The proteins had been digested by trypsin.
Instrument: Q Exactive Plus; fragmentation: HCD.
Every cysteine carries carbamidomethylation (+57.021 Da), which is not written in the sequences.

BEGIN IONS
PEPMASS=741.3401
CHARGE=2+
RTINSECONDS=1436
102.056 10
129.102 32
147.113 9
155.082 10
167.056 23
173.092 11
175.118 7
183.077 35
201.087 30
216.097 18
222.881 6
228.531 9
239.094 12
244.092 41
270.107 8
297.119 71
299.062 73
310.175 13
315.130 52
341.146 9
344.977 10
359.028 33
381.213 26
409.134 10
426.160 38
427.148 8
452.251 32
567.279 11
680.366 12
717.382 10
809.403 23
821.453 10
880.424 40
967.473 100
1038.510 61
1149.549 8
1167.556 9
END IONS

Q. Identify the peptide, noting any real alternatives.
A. EANEASAELDAAYK
Estimated probability: 99%

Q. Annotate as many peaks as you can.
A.
mz,ion
102.056,a_1+
129.102,y_1-H2O+
147.113,y_1+
173.092,a_2+
183.077,b_2-H2O+
201.087,b_2+
216.097,int(NE-CO)
244.092,int(NE)
297.119,b_3-H2O+
310.175,y_2+
315.130,b_3+
381.213,y_3+
426.160,b_4-H2O+
427.148,b_4-NH3+
452.251,y_4+
567.279,y_5+
680.366,y_6+
809.403,y_7+
967.473,y_9+
1038.510,y_10+
1149.549,y_11-H2O+
1167.556,y_11+

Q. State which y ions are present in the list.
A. y1, y2, y3, y4, y5, y6, y7, y9, y10 and y11.